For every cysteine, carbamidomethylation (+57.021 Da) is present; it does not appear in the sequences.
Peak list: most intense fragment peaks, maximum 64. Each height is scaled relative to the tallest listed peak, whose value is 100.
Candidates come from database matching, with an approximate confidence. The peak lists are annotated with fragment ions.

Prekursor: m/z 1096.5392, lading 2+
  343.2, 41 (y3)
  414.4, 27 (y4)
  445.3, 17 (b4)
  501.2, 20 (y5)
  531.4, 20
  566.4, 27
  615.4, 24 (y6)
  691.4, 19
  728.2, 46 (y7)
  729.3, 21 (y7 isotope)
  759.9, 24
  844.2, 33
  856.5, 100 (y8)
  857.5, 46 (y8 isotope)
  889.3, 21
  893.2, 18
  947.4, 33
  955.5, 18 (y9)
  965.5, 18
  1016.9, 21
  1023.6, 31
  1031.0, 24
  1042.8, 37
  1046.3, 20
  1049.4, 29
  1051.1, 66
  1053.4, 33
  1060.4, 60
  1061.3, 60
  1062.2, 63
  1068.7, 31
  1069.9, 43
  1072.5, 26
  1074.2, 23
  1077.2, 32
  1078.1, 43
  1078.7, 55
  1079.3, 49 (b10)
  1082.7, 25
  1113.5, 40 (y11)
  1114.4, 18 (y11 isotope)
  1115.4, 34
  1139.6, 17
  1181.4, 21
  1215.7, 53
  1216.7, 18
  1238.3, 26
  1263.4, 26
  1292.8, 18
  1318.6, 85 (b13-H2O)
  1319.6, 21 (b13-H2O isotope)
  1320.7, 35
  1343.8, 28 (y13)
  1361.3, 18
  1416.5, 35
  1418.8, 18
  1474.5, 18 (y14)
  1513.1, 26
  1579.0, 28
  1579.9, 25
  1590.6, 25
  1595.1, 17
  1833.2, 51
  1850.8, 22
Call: AIM(ox)ISDAMETGTVQINSAPAR
Conf.: 65%
Other candidates: AIMISDAM(ox)ETGTVQINSAPAR (35%)
Taxon: Ceratopteris richardii
Measured neutral mass: 2191.064 Da

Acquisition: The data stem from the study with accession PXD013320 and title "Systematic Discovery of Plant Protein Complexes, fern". The sample originates from Ceratopteris richardii. The enzyme used for digestion was trypsin. Instrument: Orbitrap Fusion. Fragment tolerance: 0.5 m/z.